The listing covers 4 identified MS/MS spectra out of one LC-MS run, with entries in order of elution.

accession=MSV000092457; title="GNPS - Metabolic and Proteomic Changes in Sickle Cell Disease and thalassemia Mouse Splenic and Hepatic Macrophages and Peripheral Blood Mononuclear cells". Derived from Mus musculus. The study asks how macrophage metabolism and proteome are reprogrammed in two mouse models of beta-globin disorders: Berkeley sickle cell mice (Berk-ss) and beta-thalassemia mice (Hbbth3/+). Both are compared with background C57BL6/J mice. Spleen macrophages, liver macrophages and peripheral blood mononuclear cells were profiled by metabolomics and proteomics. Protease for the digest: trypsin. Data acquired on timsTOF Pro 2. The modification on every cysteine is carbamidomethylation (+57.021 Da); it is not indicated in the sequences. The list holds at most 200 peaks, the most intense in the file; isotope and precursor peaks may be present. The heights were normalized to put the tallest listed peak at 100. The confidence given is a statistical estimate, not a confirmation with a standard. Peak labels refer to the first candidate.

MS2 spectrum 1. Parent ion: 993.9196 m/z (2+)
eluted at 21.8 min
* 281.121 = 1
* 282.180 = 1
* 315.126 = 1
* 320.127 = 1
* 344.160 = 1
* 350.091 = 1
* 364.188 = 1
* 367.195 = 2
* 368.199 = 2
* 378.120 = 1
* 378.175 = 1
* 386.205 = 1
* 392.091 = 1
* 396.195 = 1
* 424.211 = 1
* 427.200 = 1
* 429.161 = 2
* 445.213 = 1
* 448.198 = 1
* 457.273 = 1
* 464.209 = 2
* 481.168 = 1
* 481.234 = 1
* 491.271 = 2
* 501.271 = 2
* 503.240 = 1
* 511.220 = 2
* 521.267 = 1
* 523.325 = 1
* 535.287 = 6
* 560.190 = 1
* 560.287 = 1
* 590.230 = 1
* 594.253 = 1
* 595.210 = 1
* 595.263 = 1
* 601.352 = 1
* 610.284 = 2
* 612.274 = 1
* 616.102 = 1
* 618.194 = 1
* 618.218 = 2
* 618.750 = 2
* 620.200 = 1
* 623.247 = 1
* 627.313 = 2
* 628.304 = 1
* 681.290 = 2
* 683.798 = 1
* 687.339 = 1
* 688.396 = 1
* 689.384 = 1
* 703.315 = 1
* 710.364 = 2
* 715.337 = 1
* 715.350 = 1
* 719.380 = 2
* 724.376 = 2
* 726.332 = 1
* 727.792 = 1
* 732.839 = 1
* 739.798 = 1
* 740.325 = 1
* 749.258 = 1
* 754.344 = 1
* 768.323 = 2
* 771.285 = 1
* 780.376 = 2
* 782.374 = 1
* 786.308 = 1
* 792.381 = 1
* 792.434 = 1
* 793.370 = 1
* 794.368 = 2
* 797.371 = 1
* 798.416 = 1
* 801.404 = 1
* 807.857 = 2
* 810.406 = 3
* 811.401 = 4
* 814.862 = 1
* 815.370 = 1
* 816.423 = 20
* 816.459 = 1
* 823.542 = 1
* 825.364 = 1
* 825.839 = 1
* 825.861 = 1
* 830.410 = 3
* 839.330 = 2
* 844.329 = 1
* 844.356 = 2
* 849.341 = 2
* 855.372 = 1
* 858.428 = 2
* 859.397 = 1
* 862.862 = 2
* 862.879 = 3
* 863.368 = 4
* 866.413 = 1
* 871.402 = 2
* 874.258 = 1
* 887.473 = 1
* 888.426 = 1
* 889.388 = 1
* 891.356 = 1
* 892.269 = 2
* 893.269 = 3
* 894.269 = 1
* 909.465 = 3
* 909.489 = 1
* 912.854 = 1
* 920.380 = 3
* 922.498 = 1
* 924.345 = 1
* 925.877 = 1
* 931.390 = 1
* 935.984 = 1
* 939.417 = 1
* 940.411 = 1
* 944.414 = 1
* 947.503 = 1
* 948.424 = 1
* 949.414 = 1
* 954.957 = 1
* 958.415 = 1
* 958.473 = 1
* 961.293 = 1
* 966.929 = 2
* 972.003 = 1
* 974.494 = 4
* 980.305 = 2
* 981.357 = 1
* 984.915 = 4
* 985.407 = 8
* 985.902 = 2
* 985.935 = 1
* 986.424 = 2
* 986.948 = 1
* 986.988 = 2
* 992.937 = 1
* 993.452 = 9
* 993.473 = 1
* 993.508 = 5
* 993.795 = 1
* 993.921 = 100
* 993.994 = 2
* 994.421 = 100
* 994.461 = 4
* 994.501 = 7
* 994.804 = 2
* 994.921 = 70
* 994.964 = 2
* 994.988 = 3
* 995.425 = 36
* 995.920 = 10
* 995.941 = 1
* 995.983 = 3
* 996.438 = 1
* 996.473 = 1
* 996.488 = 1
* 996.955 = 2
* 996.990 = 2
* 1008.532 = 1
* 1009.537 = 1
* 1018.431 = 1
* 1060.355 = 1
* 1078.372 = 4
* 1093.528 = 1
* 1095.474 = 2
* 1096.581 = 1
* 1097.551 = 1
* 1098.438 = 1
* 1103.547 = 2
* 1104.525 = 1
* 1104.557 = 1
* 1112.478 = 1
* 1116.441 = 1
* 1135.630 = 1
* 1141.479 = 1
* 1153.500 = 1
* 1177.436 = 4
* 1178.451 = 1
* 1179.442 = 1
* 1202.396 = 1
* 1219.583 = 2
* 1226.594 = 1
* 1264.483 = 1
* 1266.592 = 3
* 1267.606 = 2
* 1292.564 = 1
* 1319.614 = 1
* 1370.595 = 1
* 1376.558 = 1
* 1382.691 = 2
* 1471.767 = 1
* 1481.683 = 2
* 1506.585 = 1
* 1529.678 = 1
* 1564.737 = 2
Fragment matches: 367.195 -> y3 +GYK | 481.234 -> y4 +N | 610.284 -> y5 +E | 810.406 -> y7 +SL | 909.465 -> y8 +V | 1008.532 -> y9 +V | 754.344 -> y13 2+ | 862.879 -> y15 2+ +GC | 920.380 -> y16 2+ +D | 320.127 -> b3 +FDG | 892.269 -> b7 | 1078.372 -> b9 +SV | 1177.436 -> b10 +V | 1264.483 -> b11 +S | 1506.585 -> b13 +LE | 839.330 -> b15 2+ +NG | 464.209 -> y4-NH3 | 792.381 -> y7-H2O | 793.370 -> y7-NH3 | 825.364 -> y14-H2O 2+ | 825.839 -> y14-NH3 2+ | 874.258 -> b7-H2O | 961.293 -> b8-H2O | 1060.355 -> b9-H2O | 984.915 -> p-H2O 2+ | 985.407 -> p-NH3 2+ | 993.921 -> p 2+ | 825.861 -> y14-H2O 2+ M+1 | 985.902 -> p-NH3 2+ M+1 | 994.421 -> p 2+ M+1 | 1009.537 -> y9 M+1
Top candidate: FDGCHCDSVVSLENGYK (high)
Explained intensity: 40% | Bond coverage: 13 of 16

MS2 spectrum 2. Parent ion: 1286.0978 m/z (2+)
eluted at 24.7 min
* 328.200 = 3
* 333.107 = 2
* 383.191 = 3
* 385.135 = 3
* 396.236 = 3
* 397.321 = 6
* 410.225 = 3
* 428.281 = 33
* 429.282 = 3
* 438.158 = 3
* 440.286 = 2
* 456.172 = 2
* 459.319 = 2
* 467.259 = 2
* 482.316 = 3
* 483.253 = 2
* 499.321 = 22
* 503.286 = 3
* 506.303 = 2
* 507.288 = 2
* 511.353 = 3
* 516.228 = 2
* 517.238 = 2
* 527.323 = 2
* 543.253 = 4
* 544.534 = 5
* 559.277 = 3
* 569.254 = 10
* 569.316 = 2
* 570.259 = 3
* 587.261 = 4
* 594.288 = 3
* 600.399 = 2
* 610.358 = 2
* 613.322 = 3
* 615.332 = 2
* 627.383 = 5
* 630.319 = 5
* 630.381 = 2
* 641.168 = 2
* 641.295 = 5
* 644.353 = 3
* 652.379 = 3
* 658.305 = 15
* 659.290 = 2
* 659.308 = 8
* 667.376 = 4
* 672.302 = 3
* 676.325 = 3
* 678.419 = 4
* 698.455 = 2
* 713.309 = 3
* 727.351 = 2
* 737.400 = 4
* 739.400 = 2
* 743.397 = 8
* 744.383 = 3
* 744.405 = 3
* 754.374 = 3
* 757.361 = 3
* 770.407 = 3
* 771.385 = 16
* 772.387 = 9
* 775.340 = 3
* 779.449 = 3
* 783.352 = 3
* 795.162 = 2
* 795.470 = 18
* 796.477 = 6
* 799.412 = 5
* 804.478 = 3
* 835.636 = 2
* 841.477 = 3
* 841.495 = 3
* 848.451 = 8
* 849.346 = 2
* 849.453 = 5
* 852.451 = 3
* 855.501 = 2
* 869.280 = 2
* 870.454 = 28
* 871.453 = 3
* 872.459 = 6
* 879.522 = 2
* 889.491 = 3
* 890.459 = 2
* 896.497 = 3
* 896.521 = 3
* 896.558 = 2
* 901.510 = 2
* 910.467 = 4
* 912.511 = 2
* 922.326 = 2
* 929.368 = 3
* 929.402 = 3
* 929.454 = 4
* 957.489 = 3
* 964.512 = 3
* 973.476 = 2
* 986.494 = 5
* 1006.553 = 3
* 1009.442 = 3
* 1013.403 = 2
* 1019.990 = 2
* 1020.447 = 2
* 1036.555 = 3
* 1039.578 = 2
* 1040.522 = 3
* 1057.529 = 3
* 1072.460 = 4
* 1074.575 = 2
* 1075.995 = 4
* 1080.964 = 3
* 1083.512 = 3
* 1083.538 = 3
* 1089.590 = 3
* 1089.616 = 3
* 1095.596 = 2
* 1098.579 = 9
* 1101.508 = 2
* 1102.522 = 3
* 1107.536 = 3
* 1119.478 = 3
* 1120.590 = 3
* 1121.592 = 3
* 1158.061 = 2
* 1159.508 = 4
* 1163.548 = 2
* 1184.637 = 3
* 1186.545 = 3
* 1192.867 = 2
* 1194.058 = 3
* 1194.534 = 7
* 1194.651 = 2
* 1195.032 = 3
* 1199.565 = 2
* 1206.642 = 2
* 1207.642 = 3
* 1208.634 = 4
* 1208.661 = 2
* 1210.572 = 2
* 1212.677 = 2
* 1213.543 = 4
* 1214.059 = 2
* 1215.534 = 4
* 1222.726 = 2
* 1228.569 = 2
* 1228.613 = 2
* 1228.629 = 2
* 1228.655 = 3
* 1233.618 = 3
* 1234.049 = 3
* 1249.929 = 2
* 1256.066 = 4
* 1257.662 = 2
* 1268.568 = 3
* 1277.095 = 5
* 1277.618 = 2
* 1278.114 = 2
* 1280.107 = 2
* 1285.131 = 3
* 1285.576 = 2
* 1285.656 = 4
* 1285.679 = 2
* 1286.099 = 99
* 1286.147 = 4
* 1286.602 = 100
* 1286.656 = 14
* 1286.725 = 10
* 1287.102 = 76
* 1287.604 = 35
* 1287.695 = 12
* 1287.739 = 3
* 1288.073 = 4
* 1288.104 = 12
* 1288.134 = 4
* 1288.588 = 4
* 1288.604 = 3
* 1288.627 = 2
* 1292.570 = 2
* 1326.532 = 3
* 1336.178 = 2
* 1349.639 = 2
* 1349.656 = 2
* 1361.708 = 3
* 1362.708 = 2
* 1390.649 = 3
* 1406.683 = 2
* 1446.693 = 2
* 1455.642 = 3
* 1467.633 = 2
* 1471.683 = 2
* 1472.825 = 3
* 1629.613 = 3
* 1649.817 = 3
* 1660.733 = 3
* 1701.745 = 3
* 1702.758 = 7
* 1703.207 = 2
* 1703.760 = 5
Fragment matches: 428.281 -> y4 | 499.321 -> y5 +A | 627.383 -> y6 +Q | 795.470 -> y8 +PA | 896.521 -> y9 +T | 1098.579 -> y11 +SD | 1471.683 -> y14 +DEE | 1701.745 -> y16 +DD | 1194.058 -> y23 2+ | 516.228 -> b5 | 587.261 -> b6 +A | 658.305 -> b7 +A | 771.385 -> b8 +L | 870.454 -> b9 +V | 1215.534 -> b12 +DDD | 610.358 -> y6-NH3 | 1210.572 -> y12-NH3 | 727.351 -> y14-H2O 2+ | 1019.990 -> y20-NH3 2+ | 383.191 -> b4-H2O | 569.254 -> b6-H2O | 852.451 -> b9-H2O | 743.397 -> a8 | 1277.095 -> p-H2O 2+ | 1286.099 -> p 2+ | 429.282 -> y4 M+1 | 570.259 -> b6-H2O M+1 | 659.308 -> b7 M+1 | 744.405 -> a8 M+1 | 772.387 -> b8 M+1 | 796.477 -> y8 M+1 | 871.453 -> b9 M+1 | 1286.602 -> p 2+ M+1 | 1287.102 -> p 2+ M+2 | 1287.604 -> p 2+ M+3
Top candidate: LASEDAALVDDDEESDTPAQAPLAK (high)
Explained intensity: 51% | Bond coverage: 14 of 24

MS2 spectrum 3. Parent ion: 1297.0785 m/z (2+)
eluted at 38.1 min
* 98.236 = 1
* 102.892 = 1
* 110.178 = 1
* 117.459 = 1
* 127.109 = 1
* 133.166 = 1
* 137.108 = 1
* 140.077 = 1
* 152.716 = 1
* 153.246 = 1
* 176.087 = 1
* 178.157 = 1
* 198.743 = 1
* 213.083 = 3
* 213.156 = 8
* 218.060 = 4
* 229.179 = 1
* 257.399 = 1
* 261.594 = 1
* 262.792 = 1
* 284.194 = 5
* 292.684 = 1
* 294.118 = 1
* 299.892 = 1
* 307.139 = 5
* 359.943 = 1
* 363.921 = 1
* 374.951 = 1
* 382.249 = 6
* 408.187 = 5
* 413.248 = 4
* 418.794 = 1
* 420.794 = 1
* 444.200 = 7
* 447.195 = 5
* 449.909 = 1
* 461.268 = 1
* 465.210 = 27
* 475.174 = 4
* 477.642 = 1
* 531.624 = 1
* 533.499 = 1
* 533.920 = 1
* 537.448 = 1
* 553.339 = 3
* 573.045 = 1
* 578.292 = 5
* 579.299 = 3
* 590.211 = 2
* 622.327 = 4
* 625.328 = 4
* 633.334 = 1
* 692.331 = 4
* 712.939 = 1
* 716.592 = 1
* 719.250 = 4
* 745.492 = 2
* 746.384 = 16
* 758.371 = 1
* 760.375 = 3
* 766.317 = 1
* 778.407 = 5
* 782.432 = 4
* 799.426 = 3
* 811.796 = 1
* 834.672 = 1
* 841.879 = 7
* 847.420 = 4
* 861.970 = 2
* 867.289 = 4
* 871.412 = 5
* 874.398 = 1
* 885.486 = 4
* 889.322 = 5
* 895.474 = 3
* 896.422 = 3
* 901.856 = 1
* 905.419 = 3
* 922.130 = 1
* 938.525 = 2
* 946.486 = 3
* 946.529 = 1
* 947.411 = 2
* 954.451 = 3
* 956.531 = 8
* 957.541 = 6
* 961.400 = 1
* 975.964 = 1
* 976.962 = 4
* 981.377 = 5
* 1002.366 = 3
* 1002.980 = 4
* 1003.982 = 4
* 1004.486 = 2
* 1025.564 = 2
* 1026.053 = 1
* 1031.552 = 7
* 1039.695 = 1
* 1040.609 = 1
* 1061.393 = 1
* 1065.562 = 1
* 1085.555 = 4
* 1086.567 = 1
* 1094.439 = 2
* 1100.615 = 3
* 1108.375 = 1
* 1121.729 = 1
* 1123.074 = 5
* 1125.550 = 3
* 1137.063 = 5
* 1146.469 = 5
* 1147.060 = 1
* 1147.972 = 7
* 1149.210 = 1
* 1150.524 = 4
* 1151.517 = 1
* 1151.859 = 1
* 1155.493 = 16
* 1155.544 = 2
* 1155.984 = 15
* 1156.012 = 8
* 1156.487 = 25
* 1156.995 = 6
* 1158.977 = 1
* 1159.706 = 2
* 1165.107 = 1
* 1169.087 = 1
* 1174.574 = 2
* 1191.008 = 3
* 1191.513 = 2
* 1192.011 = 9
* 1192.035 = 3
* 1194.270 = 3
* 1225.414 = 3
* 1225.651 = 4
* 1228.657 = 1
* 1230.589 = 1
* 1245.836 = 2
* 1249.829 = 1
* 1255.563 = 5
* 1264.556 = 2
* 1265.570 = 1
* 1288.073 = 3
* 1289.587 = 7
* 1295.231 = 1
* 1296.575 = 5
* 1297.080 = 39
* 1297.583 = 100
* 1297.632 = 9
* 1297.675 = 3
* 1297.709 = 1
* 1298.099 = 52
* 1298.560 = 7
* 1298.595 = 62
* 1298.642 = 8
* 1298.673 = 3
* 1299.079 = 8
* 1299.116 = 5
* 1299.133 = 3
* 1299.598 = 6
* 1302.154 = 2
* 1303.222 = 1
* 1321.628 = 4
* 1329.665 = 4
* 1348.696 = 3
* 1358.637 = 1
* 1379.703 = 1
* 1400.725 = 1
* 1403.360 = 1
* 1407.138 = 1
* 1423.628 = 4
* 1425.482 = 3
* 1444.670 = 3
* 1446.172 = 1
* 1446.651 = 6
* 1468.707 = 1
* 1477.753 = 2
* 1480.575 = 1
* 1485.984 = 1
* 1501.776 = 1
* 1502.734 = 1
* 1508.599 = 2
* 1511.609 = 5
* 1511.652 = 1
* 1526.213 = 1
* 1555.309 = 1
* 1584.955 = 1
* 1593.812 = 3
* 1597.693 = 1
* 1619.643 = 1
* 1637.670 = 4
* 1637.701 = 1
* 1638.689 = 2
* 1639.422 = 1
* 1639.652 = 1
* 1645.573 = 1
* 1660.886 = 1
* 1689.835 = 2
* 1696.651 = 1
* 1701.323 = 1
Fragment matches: 307.139 -> y2 +CK | 408.187 -> y3 +T | 465.210 -> y4 +G | 578.292 -> y5 +I | 746.384 -> y7 +PA | 956.531 -> y9 +PL | 1085.555 -> y10 +E | 1444.670 -> y13 +DDE | 1155.493 -> y20 2+ | 1191.008 -> y21 2+ +A | 213.156 -> b2 +VL | 284.194 -> b3 +A | 758.371 -> b7 | 1264.556 -> b11 | 1508.599 -> b13 +DE | 1637.670 -> b14 +E | 447.195 -> y4-H2O | 938.525 -> y9-H2O | 1146.469 -> y20-H2O 2+ | 625.328 -> b6-H2O | 1619.643 -> b14-H2O | 1288.073 -> p-H2O 2+ | 1297.080 -> p 2+ | 590.211 -> int. PDFDD | 719.250 -> int. PDFDDE | 579.299 -> y5 M+1 | 957.541 -> y9 M+1 | 1086.567 -> y10 M+1 | 1155.984 -> y20 2+ M+1 | 1156.487 -> y20 2+ M+2 | 1156.995 -> y20 2+ M+3 | 1191.513 -> y21 2+ M+1 | 1265.570 -> b11 M+1 | 1297.583 -> p 2+ M+1
Top candidate: VLAPDFDDEFDDEEPLPAIGTCK (high)
Explained intensity: 42% | Bond coverage: 12 of 22

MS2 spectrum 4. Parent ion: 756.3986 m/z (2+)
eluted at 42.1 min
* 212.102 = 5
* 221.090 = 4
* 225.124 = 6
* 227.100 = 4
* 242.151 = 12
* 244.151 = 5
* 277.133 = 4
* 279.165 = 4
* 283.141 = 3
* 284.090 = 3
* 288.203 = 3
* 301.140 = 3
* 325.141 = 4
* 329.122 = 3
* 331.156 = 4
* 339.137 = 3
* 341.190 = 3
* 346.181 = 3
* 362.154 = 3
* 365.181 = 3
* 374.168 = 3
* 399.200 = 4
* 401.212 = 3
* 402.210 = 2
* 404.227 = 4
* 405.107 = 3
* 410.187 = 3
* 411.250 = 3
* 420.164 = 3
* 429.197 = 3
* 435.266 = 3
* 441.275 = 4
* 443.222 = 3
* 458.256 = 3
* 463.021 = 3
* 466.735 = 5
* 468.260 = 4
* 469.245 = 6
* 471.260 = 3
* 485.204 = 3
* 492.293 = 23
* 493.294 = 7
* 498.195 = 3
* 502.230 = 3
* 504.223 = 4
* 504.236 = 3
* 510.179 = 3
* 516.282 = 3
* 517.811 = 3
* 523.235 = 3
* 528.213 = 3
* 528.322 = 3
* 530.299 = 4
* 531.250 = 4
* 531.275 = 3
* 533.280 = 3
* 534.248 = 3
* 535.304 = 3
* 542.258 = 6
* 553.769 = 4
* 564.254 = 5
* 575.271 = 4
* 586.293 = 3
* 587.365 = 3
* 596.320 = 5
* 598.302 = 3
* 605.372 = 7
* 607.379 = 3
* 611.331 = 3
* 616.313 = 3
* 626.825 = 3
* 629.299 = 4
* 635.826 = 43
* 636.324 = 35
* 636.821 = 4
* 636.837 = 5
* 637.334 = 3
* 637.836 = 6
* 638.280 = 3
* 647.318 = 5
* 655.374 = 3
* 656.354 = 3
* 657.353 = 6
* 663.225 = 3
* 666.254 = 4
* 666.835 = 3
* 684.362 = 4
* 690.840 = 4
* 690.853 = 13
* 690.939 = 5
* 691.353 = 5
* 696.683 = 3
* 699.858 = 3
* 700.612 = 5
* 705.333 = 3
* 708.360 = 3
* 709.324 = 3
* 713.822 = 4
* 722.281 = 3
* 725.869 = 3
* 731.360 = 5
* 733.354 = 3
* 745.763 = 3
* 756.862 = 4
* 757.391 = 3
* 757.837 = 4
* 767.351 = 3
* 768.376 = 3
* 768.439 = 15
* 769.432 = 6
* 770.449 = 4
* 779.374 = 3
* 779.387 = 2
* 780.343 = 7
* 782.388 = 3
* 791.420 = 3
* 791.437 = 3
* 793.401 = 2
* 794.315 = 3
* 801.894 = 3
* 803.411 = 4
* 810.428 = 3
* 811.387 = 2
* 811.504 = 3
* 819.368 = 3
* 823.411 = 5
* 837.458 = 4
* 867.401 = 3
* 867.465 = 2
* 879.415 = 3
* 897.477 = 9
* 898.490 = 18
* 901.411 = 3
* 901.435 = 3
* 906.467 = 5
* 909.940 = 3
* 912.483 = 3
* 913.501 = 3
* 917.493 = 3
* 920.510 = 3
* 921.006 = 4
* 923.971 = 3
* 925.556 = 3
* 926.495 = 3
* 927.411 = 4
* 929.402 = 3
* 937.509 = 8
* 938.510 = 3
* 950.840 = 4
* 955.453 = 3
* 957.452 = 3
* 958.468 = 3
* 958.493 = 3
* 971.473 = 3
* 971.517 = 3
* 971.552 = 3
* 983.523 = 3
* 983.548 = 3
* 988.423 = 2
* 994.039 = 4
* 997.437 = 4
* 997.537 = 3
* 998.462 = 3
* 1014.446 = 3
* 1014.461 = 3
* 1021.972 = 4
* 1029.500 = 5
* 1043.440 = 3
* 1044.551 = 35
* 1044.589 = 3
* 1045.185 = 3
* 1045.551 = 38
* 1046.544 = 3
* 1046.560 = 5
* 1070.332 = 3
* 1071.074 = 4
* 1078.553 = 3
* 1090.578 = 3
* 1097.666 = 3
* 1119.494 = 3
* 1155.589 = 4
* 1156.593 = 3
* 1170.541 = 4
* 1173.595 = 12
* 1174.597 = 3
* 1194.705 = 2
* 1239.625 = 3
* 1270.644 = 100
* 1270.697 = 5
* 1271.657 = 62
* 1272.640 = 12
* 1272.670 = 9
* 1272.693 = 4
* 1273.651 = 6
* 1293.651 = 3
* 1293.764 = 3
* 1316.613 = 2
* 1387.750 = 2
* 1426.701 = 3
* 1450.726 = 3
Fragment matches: 288.203 -> y2 +LR | 435.266 -> y3 +F | 492.293 -> y4 +G | 605.372 -> y5 +L | 768.439 -> y6 +Y | 897.477 -> y7 +E | 1044.551 -> y8 +F | 1173.595 -> y9 +E | 1270.644 -> y10 +P | 635.826 -> y10 2+ | 699.858 -> y11 2+ +Q | 242.151 -> b2 +IQ | 1155.589 -> y9-H2O | 626.825 -> y10-H2O 2+ | 690.853 -> y11-H2O 2+ | 225.124 -> b2-NH3 | 227.100 -> int. PE | 374.168 -> int. PEF | 502.230 -> int. QPEF | 493.294 -> y4 M+1 | 636.324 -> y10 2+ M+1 | 636.821 -> y10 2+ M+2 | 1045.551 -> y8 M+1 | 1046.560 -> y8 M+2 | 1156.593 -> y9-H2O M+1 | 1174.597 -> y9 M+1 | 1271.657 -> y10 M+1 | 1272.670 -> y10 M+2
Top candidate: IQPEFEYLGFLR (high)
Explained intensity: 43% | Bond coverage: 10 of 11
Probable second peptide in the scan: M[Oxidation]LIAM[Oxidation]VDVIFADVAQPDQTR, charge 3, m/z 755.71; its peaks: 404.227 -> y3 | 691.353 -> b6 | 1029.500 -> y9 | 1450.726 -> b13